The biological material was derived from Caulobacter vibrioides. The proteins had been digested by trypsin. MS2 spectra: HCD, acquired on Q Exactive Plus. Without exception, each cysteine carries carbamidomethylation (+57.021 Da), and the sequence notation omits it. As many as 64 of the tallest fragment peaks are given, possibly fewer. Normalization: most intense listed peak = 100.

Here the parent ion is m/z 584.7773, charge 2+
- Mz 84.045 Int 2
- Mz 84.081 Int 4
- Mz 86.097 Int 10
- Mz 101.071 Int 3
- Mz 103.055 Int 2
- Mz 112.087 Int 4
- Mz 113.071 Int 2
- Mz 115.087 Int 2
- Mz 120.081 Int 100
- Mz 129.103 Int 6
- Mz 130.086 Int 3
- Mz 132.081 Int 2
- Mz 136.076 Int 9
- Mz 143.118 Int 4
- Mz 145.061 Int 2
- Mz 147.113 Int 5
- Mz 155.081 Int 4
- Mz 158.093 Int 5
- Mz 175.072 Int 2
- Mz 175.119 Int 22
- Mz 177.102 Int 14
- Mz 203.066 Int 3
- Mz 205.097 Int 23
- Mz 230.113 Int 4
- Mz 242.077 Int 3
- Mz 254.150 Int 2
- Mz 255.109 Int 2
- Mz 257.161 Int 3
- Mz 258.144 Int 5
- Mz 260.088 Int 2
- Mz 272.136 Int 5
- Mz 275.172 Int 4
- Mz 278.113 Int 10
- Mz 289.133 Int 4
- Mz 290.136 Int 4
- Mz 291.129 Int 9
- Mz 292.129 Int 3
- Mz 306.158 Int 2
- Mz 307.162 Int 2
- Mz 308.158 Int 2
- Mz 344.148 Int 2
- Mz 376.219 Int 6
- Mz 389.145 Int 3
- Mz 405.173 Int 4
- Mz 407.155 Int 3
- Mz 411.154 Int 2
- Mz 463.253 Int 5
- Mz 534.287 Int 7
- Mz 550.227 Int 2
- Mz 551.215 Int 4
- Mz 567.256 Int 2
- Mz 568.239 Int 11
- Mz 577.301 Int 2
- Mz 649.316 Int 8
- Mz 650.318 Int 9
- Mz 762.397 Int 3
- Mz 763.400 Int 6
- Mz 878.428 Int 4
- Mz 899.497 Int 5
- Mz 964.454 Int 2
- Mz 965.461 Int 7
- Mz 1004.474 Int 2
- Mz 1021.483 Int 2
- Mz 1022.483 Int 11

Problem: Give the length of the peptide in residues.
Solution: It contains 11 residues.

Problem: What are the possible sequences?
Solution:
* FGSDLDASTQK (prob. 99%)

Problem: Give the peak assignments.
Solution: 120.081 -> imm. F | 205.097 -> b2+ | 177.102 -> a2+ | 86.097 -> imm. L/I | 649.316 -> y6+ | 534.287 -> y5+ | 129.103 -> y1-H2O+ | 376.219 -> y3+ | 463.253 -> y4+ | 147.113 -> y1+ | 258.144 -> y2-NH3+ | 275.172 -> y2+ | 84.081 -> imm. K-NH3 | 230.113 -> int(TQ) | 762.397 -> y7+ | 407.155 -> b4+ | 292.129 -> b3+ | 101.071 -> imm. Q | 257.161 -> y2-H2O+ | 242.077 -> int(GSD-H2O) | 130.086 -> y1-NH3+ | 203.066 -> int(SD) | 389.145 -> b4-H2O+ | 1021.483 -> y10+ | 964.454 -> y9+ | 175.072 -> int(SD-CO) | 344.148 -> int(DLD) | 145.061 -> int(GS) | 84.045 -> imm. Q-NH3 | 260.088 -> int(GSD)

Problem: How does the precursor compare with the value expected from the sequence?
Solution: Compared with the calculated m/z (584.7777), the error amounts to -0.6 ppm.